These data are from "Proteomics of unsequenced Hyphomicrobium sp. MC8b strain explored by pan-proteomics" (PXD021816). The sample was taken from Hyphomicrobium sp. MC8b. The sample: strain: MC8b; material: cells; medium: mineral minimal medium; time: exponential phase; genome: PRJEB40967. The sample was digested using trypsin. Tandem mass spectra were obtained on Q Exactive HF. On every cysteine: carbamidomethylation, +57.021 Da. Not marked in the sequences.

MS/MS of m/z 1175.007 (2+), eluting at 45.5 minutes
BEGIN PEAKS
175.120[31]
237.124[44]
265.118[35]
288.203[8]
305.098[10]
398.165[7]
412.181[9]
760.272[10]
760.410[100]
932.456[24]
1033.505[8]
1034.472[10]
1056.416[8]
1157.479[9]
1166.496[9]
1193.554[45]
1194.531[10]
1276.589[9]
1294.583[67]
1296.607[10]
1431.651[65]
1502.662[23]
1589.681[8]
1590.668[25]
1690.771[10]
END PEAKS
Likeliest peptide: TYFSCTSAHTCTGDGNAMVLR
Match confidence: 99%
Modified residues: only the fixed ones
Chemical formula: C96H149N29O34S3
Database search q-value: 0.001
Measured neutral mass: 2347.999 Da
Residues whose order the peaks leave open: T1-Y2, S4-C5, T6-S7, G13-D14, G15-V19
Fragment annotation: 175.120 (y1), 288.203 (y2), 760.410 (y7), 932.456 (y9), 1033.505 (y10), 1193.554 (y11), 1294.583 (y12), 1431.651 (y13), 1502.662 (y14), 1690.771 (y16), 265.118 (b2), 412.181 (b3), 1276.589 (y12-H2O), 237.124 (a2), 1166.496 (precursor-NH3^2)